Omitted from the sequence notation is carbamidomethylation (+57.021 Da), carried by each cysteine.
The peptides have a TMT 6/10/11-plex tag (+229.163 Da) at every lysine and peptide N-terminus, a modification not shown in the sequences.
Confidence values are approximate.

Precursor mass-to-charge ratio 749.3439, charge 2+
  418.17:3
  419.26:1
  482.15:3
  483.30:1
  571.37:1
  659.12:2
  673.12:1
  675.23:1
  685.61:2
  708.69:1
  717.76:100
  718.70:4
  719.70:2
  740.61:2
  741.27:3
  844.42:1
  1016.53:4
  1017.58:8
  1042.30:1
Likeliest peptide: AGVNICGDM(+15.99)CR - 90%
Calculated monoisotopic mass: 1496.6737 Da
Mass error: -0.3 ppm
Backbone bonds with an ion: 2 of 10
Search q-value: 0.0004
Source protein: BRCT domain-containing protein (PAPYR_918, A0ABQ8UT53)
Location: 66-76
Protein's organism: Paratrimastix pyriformis
Neutral mass: 1496.673 Da
Residues the ladder does not order: A1-C6, G7-D8, M9-R11
Explained peaks: y3 (482.15), b6 (844.42), b8 (1016.53), y3 iso1 (483.30)

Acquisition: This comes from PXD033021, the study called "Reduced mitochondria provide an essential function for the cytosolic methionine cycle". Organism(s): Paratrimastix pyriformis. Recorded for this sample: material: cells; tmt channels: differential centrifugation subcellular fractions (LOPIT). Cleaved with trypsin. MS instrument: Orbitrap Fusion | fragmentation: CID. Low-resolution MS/MS; allow 0.5 m/z on fragment masses.